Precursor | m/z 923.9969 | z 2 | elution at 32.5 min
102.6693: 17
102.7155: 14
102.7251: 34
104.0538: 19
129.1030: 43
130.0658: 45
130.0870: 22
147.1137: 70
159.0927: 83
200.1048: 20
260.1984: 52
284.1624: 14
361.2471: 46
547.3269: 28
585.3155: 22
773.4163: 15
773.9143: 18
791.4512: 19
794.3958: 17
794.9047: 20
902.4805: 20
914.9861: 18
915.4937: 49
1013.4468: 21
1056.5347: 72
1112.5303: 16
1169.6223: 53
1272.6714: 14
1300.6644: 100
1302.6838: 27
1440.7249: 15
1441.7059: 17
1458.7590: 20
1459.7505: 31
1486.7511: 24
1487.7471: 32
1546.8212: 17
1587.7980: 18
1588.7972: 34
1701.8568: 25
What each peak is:
m/z 1300.66: b12
m/z 159.09: imm. W
m/z 1056.53: b10
m/z 147.11: y1
m/z 1169.62: b11
m/z 260.20: y2
m/z 361.25: y3
m/z 129.10: y1-H2O
m/z 1588.80: b14 M+1
m/z 1487.75: b13 M+1
m/z 1459.75: a13 M+1
m/z 547.33: y4
m/z 1486.75: b13
m/z 585.32: b11++
m/z 130.09: y1-NH3
m/z 1458.76: a13
m/z 794.90: b14++ M+1
m/z 791.45: y6
m/z 104.05: imm. M
m/z 773.91: y13++ M+1
m/z 914.99: parent-H2O++
m/z 1587.80: b14
m/z 794.40: b14++
m/z 773.42: y13++
m/z 284.16: b3-H2O
m/z 1272.67: a12
Interpretation: STIPLRGSEDIMWTIK
How sure: strong
Modified residues: none | Molecular formula: C82H135N21O25S | Calculated monoisotopic mass: 1845.9659 Da | Cleavages seen: 7 of 15 | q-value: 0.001 | Peptide ends: one end was not made by the enzyme

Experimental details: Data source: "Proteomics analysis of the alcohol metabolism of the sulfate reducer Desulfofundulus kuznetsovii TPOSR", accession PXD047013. Derived from Desulfofundulus sp. TPOSR. Sample details: strain: TPOSR (DSM 110707); genome: GCF_011393055.1; material: cells; treatment: methanol (20 mM) as electron donor; time: mid-exponential phase. Cleaved with trypsin. Spectra were acquired by HCD fragmentation; the instrument was Orbitrap Exploris 480.